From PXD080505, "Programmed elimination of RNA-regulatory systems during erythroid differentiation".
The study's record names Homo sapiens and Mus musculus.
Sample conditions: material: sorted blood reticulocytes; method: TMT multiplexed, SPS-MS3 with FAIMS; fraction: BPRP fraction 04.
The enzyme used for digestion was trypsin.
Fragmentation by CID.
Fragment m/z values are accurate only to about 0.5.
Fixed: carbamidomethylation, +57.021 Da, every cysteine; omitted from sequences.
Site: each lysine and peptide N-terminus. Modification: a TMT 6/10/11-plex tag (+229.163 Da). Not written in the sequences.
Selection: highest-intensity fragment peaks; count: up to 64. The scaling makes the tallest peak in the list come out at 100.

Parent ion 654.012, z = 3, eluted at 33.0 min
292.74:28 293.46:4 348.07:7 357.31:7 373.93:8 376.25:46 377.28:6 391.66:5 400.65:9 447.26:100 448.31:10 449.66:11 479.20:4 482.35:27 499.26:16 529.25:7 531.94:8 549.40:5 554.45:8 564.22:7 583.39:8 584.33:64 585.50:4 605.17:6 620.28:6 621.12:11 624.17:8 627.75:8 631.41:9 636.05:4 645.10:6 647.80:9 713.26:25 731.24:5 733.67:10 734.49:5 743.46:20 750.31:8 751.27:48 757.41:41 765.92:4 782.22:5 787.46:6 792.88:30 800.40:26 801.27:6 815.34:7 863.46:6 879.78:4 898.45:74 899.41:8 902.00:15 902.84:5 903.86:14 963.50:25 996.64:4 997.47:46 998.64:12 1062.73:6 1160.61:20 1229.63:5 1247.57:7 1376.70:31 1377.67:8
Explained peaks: y1 (376.25); y2 (447.26); y3 (584.33); y3++ (292.74); y4 (713.26); y4++ (357.31); y5 (800.40); y5++ (400.65); y6 (963.50); y6++ (482.35); y7++ (531.94); y11++ (733.67); y12++ (815.34); b5 (751.27); b6 (898.45); b6++ (449.66); b7 (997.47); b7++ (499.26); b8 (1160.61); b9 (1247.57); b10 (1376.70); b11++ (757.41); b12++ (792.88); b9-H2O (1229.63); y1 isotope (377.28); y2 isotope (448.31); y3 isotope (585.50); y5 isotope (801.27); b6 isotope (899.41); b7 isotope (998.64); b10 isotope (1377.67)
Call: TYGAEFVYSEHAK
Estimated confidence: firm
Modifications: only the fixed ones | Matched intensity: 76% | Cleavages seen: 10 of 12 | Source protein: DnaJ heat shock protein family (Hsp40) member C13 (Dnajc13, D4AFX7) | Taxon: Mus musculus | Observed mass: 1959.014 Da | Residues the ladder does not order: G3-E5